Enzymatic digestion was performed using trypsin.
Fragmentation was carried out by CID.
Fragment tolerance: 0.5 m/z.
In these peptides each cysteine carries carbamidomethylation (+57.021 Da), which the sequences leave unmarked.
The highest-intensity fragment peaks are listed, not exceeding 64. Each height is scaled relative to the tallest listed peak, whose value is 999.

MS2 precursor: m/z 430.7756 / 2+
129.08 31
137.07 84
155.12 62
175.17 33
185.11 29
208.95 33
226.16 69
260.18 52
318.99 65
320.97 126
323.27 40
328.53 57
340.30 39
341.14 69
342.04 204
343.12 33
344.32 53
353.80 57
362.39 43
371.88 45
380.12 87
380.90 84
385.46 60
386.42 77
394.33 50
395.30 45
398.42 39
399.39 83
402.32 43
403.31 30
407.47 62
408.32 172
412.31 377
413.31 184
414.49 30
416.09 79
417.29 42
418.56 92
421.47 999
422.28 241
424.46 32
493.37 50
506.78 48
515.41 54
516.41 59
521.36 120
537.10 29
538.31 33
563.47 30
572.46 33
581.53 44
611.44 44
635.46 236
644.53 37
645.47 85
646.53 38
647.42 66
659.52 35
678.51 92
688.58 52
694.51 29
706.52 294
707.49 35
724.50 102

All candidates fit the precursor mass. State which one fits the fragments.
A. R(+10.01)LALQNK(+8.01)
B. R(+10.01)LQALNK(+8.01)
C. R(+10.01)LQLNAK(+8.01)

C, sequence R(+10.01)LQLNAK(+8.01). The matched b and y ions number 5 for A, 6 for B and 10 for C.

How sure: 99%
Peak annotations: y1-H2O = 137.07 | y1 = 155.12 | y2 = 226.16 | y3 = 340.30 | b3 = 408.32 | precursor-H2O²⁺ = 421.47 | b4 = 521.36 | b5 = 635.46 | a6 = 678.51 | y6 = 694.51 | b6 = 706.52 | b6 13C = 707.49